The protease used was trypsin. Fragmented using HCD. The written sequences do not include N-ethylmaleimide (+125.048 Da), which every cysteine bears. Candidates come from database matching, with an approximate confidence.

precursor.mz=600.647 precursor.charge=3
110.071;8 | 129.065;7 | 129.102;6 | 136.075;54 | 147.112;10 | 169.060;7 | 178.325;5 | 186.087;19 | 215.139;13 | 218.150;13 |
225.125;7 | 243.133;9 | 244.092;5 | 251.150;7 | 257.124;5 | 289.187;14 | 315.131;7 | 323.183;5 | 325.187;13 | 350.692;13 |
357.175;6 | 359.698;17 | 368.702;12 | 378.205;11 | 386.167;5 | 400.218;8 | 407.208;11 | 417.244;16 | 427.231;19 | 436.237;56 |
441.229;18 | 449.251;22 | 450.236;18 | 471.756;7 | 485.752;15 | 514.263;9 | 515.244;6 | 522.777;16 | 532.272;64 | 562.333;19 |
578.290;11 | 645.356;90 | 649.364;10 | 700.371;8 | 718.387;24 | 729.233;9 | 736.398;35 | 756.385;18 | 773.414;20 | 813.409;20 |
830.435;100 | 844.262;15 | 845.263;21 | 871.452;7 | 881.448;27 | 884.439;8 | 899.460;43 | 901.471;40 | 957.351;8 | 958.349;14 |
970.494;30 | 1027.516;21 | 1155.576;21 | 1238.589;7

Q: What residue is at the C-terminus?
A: Lysine [K].

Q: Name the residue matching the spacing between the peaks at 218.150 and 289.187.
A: Gap: 71.037 | Match: alanine (A) | Residue mass: 71.037

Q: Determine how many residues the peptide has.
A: Its length is 17 residues.

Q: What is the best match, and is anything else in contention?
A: PTLHISSYAGQIDQAAK
ID confidence: 99%

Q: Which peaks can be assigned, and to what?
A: 147.112 y1; 218.150 y2; 289.187 y3; 417.244 y4; 532.272 y5; 645.356 y6; 323.183 y6++; 773.414 y7; 830.435 y8; 901.471 y9; 1238.589 y12; 449.251 b4; 562.333 b5; 649.364 b6; 325.187 b6++; 736.398 b7; 368.702 b7++; 899.460 b8; 450.236 b8++; 970.494 b9; 485.752 b9++; 1027.516 b10; 514.263 b10++; 1155.576 b11; 578.290 b11++; 129.102 y1-H2O; 400.218 y4-NH3; 515.244 y5-NH3; 378.205 y7-H2O++; 813.409 y8-NH3; 407.208 y8-NH3++; 884.439 y9-NH3; 718.387 b7-H2O; 359.698 b7-H2O++; 881.448 b8-H2O; 441.229 b8-H2O++; 129.065 internal-AG; 186.087 internal-GQ; 215.139 internal-TL; 244.092 internal-DQ; 251.150 internal-LH; 257.124 internal-AGQ; 315.131 internal-DQA; 357.175 internal-QID; 386.167 internal-DQAA; 110.071 imm. H; 136.075 imm. Y